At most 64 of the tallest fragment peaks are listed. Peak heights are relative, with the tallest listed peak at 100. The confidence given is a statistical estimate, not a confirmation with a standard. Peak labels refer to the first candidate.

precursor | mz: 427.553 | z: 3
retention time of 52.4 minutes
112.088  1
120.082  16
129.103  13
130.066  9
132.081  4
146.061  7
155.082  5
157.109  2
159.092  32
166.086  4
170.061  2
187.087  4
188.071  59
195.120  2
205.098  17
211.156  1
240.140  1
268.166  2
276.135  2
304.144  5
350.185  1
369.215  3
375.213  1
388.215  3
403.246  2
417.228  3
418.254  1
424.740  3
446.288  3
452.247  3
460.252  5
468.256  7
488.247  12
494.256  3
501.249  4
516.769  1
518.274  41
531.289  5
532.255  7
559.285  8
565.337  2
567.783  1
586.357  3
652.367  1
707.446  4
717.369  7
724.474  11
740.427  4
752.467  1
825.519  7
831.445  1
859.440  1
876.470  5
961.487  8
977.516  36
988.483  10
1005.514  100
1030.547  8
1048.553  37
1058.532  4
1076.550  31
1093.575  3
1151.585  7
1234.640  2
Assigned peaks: y(1) = 205.098; y(2) = 276.135; b(3) = 403.246; b(4) = 518.274; b(6)++ = 388.215; b(7) = 876.470; b(8) = 1005.514; b(9) = 1076.550; y(1)-H2O = 187.087; b(4)-NH3 = 501.249; b(7)-NH3 = 859.440; b(8)-NH3 = 988.483; b(8)-H2O++ = 494.256; b(9)-H2O = 1058.532; a(8) = 977.516; a(9) = 1048.553; int. TRTE = 488.247; imm. R-NH3 = 112.088; imm. F = 120.082; imm. W = 159.092
Top candidate: RVFDTRTEAW
Certainty: very high
Runners-up: none in contention
PTMs: none | Elemental formula: C57H85N17O17 | Monoisotopic mass: 1279.6309 Da | Matched intensity: 60% | Bonds covered: 6 of 9 | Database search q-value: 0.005 | Organism: Homo sapiens | Observed mass: 1279.637 Da

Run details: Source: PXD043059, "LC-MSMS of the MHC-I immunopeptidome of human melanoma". The biological material was derived from Homo sapiens. Sample conditions: extract: MHC class I immunoprecipitated peptides. Peptides analyzed as is, no protease digest. Spectrometer: orbitrap.